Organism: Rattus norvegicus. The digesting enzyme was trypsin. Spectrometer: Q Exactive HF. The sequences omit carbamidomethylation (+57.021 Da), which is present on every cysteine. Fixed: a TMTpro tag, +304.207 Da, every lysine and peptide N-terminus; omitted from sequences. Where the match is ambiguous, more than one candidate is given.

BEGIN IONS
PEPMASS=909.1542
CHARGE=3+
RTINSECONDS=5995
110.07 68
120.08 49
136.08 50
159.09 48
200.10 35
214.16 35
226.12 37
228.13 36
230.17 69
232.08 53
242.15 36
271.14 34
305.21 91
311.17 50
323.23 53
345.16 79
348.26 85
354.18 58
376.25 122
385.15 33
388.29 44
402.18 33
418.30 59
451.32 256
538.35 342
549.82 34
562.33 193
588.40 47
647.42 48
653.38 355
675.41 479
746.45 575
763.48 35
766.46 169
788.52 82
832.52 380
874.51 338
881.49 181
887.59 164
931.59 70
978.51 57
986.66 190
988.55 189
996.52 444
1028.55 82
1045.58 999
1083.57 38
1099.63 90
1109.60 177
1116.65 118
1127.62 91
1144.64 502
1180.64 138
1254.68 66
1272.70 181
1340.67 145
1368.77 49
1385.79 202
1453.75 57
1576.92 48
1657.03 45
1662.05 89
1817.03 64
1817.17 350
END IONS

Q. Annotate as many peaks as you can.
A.
451.32	y1
538.35	y2
653.38	y3
766.46	y4
881.49	y5
996.52	y6
1109.60	y7
1180.64	y8
1340.67	y9
1453.75	y10
376.25	b1
562.33	b2
675.41	b3
746.45	b4
874.51	b5
988.55	b6
1045.58	b7
1144.64	b8
1272.70	b9
1385.79	b10
978.51	y6-H2O
1028.55	b7-NH3
1127.62	b8-NH3
1254.68	b9-H2O
1368.77	b10-NH3
348.26	a1
647.42	a3
1116.65	a8
200.10	int(AQ)
214.16	int(QL-CO)
228.13	int(VQ)
232.08	int(CA)
242.15	int(QL)
271.14	int(NGV)
345.16	int(LCA)
402.18	int(QLC)
159.09	imm(W)
305.21	cleaved tag

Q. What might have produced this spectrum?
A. AWLAQNGVQLCAIDDLDSK 99%

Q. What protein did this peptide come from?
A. Carbohydrate deacetylase (Ydjc, G3V683), residues 285 to 303.